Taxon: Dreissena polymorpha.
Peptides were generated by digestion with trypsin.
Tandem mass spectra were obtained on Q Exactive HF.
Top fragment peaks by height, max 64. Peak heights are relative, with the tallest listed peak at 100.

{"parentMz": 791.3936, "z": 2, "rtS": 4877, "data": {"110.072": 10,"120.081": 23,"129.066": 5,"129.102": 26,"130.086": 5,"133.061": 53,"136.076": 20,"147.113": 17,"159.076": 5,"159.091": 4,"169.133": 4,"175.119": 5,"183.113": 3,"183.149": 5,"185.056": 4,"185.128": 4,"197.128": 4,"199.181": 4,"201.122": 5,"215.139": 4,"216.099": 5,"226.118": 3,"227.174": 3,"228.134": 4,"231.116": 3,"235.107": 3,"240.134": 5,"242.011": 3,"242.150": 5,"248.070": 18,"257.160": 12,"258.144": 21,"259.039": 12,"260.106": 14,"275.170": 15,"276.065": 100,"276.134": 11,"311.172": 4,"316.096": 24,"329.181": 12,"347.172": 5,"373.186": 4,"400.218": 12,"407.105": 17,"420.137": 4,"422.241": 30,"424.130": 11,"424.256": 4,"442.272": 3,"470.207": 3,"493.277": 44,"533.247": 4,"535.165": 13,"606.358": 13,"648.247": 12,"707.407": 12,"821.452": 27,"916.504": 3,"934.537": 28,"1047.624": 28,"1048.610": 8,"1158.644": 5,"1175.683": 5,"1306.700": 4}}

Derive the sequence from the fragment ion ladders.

The precursor m/z of 791.3936 at charge 2+ translates to a neutral mass of 1580.773 Da.

The y series goes from the C-terminus, and its starting value is water plus a proton (19.018):
y1 147.113: +128.095 = K
y2 275.170: +128.057 = Q
y3 422.241: +147.071 = F
y4 493.277: +71.036 = A
y5 606.358: +113.081 = L/I
y6 707.407: +101.049 = T
y7 821.452: +114.045 = N
y8 934.537: +113.085 = L/I
y9 1047.624: +113.087 = L/I
y10 1175.683: +128.059 = Q
From the final y ion to the whole peptide (MH+): 406.10 = residues not identified by this step

b-ion ladder, read starting at the N-terminus, from a single proton (1.007):
b2 276.065: +275.058 = a gap that fits C(+57.02) + D (order open)
b3 407.105: +131.040 = M
b4 535.165: +128.060 = Q
b5 648.247: +113.082 = L/I

What the steps support is (275.058 Da)MQLLNTLAFQK; they leave the rest open. Any L could be I.

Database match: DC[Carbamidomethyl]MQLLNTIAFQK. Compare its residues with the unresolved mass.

275.058: DC[Carbamidomethyl], 275.058 by calculation
Peptide mass: 1580.769 Da (calculated).

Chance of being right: 0.99
Labelled peaks: imm. F (120.08), y1-H2O (129.10), y1-NH3 (130.09), y1 (147.11), internal IA (185.13), internal TI-H2O (197.13), internal LL-CO (199.18), internal TI (215.14), internal NT (216.10), internal LL (227.17), internal LN (228.13), internal QL (242.15), a2 (248.07), y2-H2O (257.16), y2-NH3 (258.14), internal MQ (260.11), y2 (275.17), b2 (276.07), internal FQ (276.13), internal LNT-H2O (311.17), internal LNT (329.18), internal AFQ (347.17), internal NTIA (400.22), b3 (407.11), internal C[Carbamidomethyl]MQ (420.14), y3 (422.24), y4 (493.28), b4 (535.17), y5 (606.36), b5 (648.25), y6 (707.41), y7 (821.45), y8 (934.54), y9 (1047.62), y10-NH3 (1158.64), y10 (1175.68)